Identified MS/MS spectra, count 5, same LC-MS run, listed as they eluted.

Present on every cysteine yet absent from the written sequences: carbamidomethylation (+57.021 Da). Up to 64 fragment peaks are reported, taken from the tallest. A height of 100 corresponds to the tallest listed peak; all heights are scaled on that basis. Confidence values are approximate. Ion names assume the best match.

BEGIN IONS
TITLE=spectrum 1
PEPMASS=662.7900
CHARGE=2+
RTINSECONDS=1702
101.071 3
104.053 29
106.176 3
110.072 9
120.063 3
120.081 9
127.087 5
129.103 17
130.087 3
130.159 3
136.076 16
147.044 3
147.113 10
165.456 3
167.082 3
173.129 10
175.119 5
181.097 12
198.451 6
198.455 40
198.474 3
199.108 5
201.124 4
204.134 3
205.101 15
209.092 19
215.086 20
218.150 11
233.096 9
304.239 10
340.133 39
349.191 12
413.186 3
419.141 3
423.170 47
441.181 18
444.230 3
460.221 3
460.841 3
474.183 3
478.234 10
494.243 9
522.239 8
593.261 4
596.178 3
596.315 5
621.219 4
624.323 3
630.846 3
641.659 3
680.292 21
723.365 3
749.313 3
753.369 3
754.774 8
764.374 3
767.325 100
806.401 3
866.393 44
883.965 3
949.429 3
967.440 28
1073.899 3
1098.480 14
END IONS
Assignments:
y1: 147.11
y2: 218.15
y3: 349.19
y4: 478.23
y5: 593.26
y6: 680.29
y7: 767.33
y8: 866.39
y9: 967.44
y10: 1098.48
y1-H2O: 129.10
y1-NH3: 130.09
y2-NH3: 201.12
y4-H2O: 460.22
y7-H2O: 749.31
y9-H2O: 949.43
b2-H2O: 209.09
b3-H2O: 340.13
b4-H2O: 441.18
a2: 199.11
internal-MT-CO: 205.10
internal-MT-H2O: 215.09
internal-MT: 233.10
internal-SSDQ[+0.9840]: 419.14
imm M: 104.05
Leading candidate: EPMTVSSDQ[+0.9840]MAK
Posterior probability: 99%
Species: Homo sapiens

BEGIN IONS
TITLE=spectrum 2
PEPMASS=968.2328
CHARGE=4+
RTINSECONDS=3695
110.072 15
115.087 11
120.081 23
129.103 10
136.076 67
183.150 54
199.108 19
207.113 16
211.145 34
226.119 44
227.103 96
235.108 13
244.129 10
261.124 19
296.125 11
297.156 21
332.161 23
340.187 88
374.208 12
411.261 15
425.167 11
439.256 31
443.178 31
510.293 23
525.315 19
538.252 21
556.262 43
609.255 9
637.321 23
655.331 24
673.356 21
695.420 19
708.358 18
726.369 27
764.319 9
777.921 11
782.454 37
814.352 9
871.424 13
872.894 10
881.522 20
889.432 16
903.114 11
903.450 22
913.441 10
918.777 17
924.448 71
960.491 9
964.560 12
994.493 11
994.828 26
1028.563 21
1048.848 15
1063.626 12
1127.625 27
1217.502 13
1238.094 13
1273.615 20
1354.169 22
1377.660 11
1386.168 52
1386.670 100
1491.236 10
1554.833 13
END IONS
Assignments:
y4: 525.32
y6: 695.42
y7: 782.45
y8: 881.52
y9: 1028.56
y10: 1127.63
y15: 1554.83
y15 2+: 777.92
y19 2+: 960.49
y24 2+: 1238.09
y25 2+: 1273.62
y27 2+: 1386.17
y27 3+: 924.45
y29 2+: 1491.24
y29 3+: 994.49
y30 3+: 1048.85
b4: 443.18
b5: 556.26
b6: 655.33
b7: 726.37
b8: 889.43
y1-H2O: 129.10
y9-CH4SO: 964.56
y10-CH4SO: 1063.63
y27-CH4SO 2+: 1354.17
y27-NH3 2+: 1377.66
b3-H2O: 296.13
b4-H2O: 425.17
b5-H2O: 538.25
b6-H2O: 637.32
b7-H2O: 708.36
b8-H2O: 871.42
internal-PL-CO: 183.15
internal-TP: 199.11
internal-AY-CO: 207.11
internal-PL: 211.15
internal-PQ: 226.12
internal-PE: 227.10
internal-AY: 235.11
internal-GSV: 244.13
internal-YP: 261.12
internal-PQA: 297.16
internal-AYP: 332.16
internal-PEL: 340.19
internal-YPL: 374.21
internal-PELV: 439.26
internal-PELVA: 510.29
internal-PELVAY: 673.36
imm H: 110.07
imm Y: 136.08
y29 3+ isotope: 994.83
y27 2+ isotope: 1386.67
Leading candidate: DTPELVAYPLPQASSSYMHGGNPSGSVVM[+15.9949]VSGLHQLK
Posterior probability: 90%
Species: Homo sapiens

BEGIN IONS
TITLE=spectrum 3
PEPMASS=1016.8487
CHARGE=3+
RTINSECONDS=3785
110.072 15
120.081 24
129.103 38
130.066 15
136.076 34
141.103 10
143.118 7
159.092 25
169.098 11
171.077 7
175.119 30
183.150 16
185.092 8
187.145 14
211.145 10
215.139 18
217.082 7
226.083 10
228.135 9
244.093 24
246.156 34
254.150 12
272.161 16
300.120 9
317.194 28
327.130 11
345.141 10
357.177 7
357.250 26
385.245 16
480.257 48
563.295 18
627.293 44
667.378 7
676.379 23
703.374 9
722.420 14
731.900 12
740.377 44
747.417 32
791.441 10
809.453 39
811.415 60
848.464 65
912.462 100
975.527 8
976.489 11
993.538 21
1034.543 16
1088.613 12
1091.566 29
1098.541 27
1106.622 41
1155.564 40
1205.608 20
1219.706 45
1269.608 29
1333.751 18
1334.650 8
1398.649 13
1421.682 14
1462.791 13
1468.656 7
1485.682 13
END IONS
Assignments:
y1: 175.12
y2: 246.16
y3: 317.19
y4: 480.26
y5: 627.29
y6: 740.38
y7: 811.42
y8: 912.46
y9: 1098.54
y10: 1155.56
y11: 1269.61
y12: 1398.65
y13: 1485.68
b2: 215.14
b3: 272.16
b4: 385.25
b7: 722.42
b8: 809.45
b10: 993.54
b11: 1106.62
b12: 1219.71
b13: 1333.75
b13 2+: 667.38
b14: 1462.79
b14 2+: 731.90
y5-CH4SO: 563.30
y6-CH4SO: 676.38
y7-CH4SO: 747.42
y8-CH4SO: 848.46
y9-CH4SO: 1034.54
y10-CH4SO: 1091.57
y11-CH4SO: 1205.61
y12-CH4SO: 1334.65
y13-CH4SO: 1421.68
y13-NH3: 1468.66
b3-H2O: 254.15
b8-H2O: 791.44
b10-H2O: 975.53
b11-H2O: 1088.61
a2: 187.15
a4: 357.25
internal-SP: 185.09
internal-SE: 217.08
internal-NE-H2O: 226.08
internal-LN: 228.14
internal-NE: 244.09
internal-NET-H2O: 327.13
internal-NET: 345.14
internal-LNE: 357.18
imm H: 110.07
imm Y: 136.08
imm W: 159.09
Leading candidate: LTGILSHSPSLLNETSENGWTALM[+15.9949]YAAR
Posterior probability: 99%
Species: Homo sapiens

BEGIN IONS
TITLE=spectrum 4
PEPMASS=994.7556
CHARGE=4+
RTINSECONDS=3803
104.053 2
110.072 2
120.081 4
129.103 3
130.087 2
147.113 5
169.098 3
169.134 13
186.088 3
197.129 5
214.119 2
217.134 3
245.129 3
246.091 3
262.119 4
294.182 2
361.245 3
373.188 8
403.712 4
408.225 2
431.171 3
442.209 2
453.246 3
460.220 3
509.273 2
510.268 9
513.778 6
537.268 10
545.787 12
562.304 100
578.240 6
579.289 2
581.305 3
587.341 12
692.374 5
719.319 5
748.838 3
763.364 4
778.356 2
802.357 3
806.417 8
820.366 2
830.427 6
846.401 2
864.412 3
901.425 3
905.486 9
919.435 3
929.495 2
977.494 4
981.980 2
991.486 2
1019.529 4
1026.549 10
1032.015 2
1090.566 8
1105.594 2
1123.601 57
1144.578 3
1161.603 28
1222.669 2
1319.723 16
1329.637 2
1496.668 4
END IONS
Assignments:
y1: 147.11
y3: 361.25
y5: 587.34
y7: 830.43
y8: 929.50
y9: 1026.55
y9 2+: 513.78
y10: 1123.60
y10 2+: 562.30
y11: 1222.67
y12: 1319.72
b6: 579.29
b7: 692.37
b8: 806.42
b8 2+: 403.71
b9: 905.49
b9 2+: 453.25
b10: 1019.53
b10 2+: 510.27
b11: 1090.57
b11 2+: 545.79
b12: 1161.60
b12 2+: 581.31
y1-H2O: 129.10
y1-NH3: 130.09
y10-H2O: 1105.59
b11-NH3 2+: 537.27
b12-NH3: 1144.58
b19-H2O 2+: 981.98
b20-NH3 2+: 1032.02
internal-AP: 169.10
internal-PV-CO: 169.13
internal-NA: 186.09
internal-PV: 197.13
internal-NV: 214.12
internal-PF-CO: 217.13
internal-PF: 245.13
internal-NM: 246.09
internal-FN: 262.12
internal-PVP: 294.18
internal-PFQ: 373.19
internal-PPVN: 408.23
internal-NMNA: 431.17
internal-PFQS: 460.22
internal-PFQSMQ: 719.32
imm M: 104.05
imm H: 110.07
imm F: 120.08
Leading candidate: PLHSSGINVNAAPFQSMQTVFNMNAPVPPVNEPETLK
Posterior probability: 90%
Species: Homo sapiens

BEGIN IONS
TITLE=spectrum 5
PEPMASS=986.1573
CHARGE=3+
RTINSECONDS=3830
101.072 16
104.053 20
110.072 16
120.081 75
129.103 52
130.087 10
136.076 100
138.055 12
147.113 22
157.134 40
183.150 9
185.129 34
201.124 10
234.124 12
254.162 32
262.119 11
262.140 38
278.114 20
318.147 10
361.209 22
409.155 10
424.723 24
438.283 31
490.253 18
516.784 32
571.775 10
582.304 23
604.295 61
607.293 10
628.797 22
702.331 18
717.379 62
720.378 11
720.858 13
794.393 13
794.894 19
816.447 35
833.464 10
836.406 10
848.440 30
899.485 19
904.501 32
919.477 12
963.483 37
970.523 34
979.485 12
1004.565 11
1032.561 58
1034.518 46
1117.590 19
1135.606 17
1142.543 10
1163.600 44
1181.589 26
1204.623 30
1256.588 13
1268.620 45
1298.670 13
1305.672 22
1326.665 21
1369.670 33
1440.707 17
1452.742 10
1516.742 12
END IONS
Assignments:
y1: 147.11
y2: 262.14
y3: 361.21
y4: 490.25
y5: 604.30
y6: 717.38
y7: 816.45
y8: 963.48
y9: 1034.52
y10: 1181.59
y11: 1268.62
y12: 1369.67
y13: 1516.74
b2: 185.13
b4: 438.28
b8: 833.46
b9: 904.50
b10: 1032.56
b10 2+: 516.78
b11: 1163.60
b11 2+: 582.30
b12: 1326.67
b13: 1440.71
b13 2+: 720.86
b14 2+: 794.39
y1-H2O: 129.10
y1-NH3: 130.09
y8-CH4SO: 899.49
y9-CH4SO: 970.52
y10-CH4SO: 1117.59
y11-CH4SO: 1204.62
y12-CH4SO: 1305.67
y13-CH4SO: 1452.74
b15-NH3 2+: 836.41
a2: 157.13
a10: 1004.57
a11: 1135.61
a12: 1298.67
internal-NF-CO: 234.12
internal-PR: 254.16
internal-NF: 262.12
internal-YN: 278.11
internal-AM[+15.9949]V: 318.15
internal-MYN: 409.16
imm Q: 101.07
imm M: 104.05
imm F: 120.08
imm Y: 136.08
b14 2+ isotope: 794.89
Leading candidate: IAPRPPNSAQMYNFTSFAM[+15.9949]VLNEVDK
Posterior probability: 99%
Species: Homo sapiens

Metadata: The biological material was derived from Homo sapiens. Recorded for this sample: strain: HEK293; material: cells; fraction: 07. The proteins had been digested by trypsin. Fragmentation type: HCD.